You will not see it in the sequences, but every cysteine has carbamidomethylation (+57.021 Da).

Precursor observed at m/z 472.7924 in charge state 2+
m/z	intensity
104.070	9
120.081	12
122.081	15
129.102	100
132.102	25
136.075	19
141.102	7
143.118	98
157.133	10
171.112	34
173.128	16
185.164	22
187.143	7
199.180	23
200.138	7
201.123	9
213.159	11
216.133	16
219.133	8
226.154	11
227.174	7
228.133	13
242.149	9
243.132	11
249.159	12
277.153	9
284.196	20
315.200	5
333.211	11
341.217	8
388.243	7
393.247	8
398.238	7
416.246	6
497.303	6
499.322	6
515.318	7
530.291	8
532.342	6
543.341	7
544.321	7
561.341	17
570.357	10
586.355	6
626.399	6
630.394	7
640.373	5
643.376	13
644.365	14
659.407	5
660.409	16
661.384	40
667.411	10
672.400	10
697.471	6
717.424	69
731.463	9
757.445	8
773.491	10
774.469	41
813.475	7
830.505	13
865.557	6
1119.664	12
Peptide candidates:
1. GLLSKSVQL [99%]
Modifications: none
Formula: C42H77N11O13
Calculated monoisotopic mass: 943.5702 Da
Mass error: +0.0 ppm
Backbone bonds with an ion: 5 of 8
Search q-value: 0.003
Precursor neutral mass: 943.570 Da
Peak labels: 132.102 y1, 661.384 y6, 774.469 y7, 171.112 b2, 284.196 b3, 499.322 b5, 586.355 b6, 813.475 b8, 242.149 y2-H2O, 243.132 y2-NH3, 341.217 y3-H2O, 643.376 y6-H2O, 644.365 y6-NH3, 757.445 y7-NH3, 667.411 b7-H2O, 398.238 b8-H2O^2, 143.118 a2, 315.200 internal KSV, 416.246 internal LSKS

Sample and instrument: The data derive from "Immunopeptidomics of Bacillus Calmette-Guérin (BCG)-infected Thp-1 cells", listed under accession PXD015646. Recorded for this sample: organism: Homo sapiens infected with Mycobacterium bovis BCG; strain: THP-1; material: macrophage-like cells (PMA-differentiated); treatment: infection with BCG-GFP; extract: HLA class I-bound peptides (W6/32 immunoprecipitation); fraction: pooled odd HPLC fractions. Prep note: protease digestion skipped. Instrument: Orbitrap Fusion Lumos.